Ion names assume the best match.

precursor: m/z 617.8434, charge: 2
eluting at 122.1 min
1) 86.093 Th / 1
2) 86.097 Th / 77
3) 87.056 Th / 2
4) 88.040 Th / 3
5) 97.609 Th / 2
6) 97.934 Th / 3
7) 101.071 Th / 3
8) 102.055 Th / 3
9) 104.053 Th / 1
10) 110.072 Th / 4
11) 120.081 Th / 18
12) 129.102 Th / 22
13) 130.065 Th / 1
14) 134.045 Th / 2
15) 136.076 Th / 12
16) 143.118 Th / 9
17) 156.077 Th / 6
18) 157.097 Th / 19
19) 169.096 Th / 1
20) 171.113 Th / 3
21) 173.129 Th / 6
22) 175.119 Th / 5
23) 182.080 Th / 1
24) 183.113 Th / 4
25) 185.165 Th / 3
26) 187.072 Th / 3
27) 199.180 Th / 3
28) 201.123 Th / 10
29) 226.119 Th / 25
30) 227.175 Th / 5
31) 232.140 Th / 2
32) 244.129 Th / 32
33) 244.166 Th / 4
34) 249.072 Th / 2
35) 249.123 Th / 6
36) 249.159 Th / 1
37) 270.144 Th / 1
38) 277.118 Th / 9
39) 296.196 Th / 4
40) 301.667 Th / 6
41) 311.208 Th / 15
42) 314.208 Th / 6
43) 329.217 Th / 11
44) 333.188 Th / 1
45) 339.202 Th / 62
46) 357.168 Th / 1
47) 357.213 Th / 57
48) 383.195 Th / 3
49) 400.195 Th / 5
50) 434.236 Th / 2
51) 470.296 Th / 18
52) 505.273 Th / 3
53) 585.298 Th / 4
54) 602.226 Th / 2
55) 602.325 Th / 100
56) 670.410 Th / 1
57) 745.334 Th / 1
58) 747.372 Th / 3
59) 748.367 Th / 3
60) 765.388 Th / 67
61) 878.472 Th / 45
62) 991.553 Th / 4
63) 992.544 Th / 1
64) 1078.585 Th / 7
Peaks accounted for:
ion	m/z
y1 +R	175.119
y2 +G	232.140
y3 +T	333.188
y4 +T	434.236
y5 +A	505.273
y6 +P	602.325
y6++	301.667
y7 +Y	765.388
y7++	383.195
y8 +L	878.472
y9 +I	991.553
y10 +S	1078.585
b1 +[+43.0058]-L	157.097
b2 +S	244.129
b3 +I	357.213
b4 +L	470.296
y6-NH3	585.298
y7-H2O	747.372
y7-NH3	748.367
b2-H2O	226.119
b3-H2O	339.202
a1	129.102
a3	329.217
int(PA)	169.096
int(SI-CO)	173.129
int(SI-H2O)	183.113
int(IL-CO)	199.180
int(SI)	201.123
int(IL)	227.175
int(PAT)	270.144
int(SIL-H2O)	296.196
int(SIL)	314.208
immonium L/I	86.097
immonium Y	136.076
Possible sequences:
1) [+43.0058]-LSILYPATTGR | good, 90%
Precursor mass error: +0.4 ppm | Cleavages seen: 10 of 10 | Order taken from the database: none

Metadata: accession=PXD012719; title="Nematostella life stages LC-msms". The sample comes from Nematostella vectensis. The digestion used trypsin. The instrument in this experiment was Q Exactive; ions were fragmented by HCD.